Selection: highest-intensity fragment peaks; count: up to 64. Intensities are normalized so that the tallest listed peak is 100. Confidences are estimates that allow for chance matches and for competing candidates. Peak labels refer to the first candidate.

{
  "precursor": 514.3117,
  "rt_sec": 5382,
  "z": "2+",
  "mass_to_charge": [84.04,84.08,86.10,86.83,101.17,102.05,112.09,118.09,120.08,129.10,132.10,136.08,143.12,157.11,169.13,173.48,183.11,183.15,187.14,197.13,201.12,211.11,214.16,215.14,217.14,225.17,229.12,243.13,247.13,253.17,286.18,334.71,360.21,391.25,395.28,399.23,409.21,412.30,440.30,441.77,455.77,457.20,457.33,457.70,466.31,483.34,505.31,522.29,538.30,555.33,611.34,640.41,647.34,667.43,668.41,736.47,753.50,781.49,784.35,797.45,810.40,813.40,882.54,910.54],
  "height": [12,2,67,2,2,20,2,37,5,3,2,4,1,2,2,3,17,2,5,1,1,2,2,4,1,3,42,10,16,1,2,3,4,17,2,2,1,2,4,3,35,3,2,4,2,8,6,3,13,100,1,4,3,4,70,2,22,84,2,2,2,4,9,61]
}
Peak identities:
immonium E-H2O 84.04
immonium L/I 86.10
immonium E 102.05
immonium R-NH3 112.09
y1 118.09
LE-CO internal 215.14
y2-H2O 229.12
LE internal 243.13
y2 247.13
b2-NH3 253.17
b6^2 334.71
y3 360.21
b7^2 391.25
LGLD internal 399.23
a4 412.30
b4 440.30
b8^2 455.77
precursor-H2O^2 505.31
b5-NH3 538.30
b5 555.33
a6 640.41
b6 668.41
a7 753.50
b7 781.49
a8 882.54
b8 910.54
Ranking: {"RLGLDILEV": "99%"}
Elemental formula: C46H82N12O14
Calculated monoisotopic mass: 1026.6073 Da
Precursor mass error: +1.5 ppm
Source protein: Probable ATP-dependent RNA helicase DHX40 (DHX40, Q8IX18)
Location: 374-382
Taxon: Homo sapiens
Observed mass: 1026.609 Da
Residues whose order the peaks leave open: R1-L4

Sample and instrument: The sample was sourced from Homo sapiens. Conditions of this sample: run type: fraction series; strain: SK-N-MC expressing HLA-A*02:01; material: cells; health: Ewing sarcoma; treatment: interferon gamma; dose: 100 IU/mL; time: 24 h; extract: HLA class I peptides (bb7.2 immunoprecipitation); fraction: 5. Note that the peptides were measured with no protease digestion. Spectra were recorded on Orbitrap Fusion using HCD fragmentation.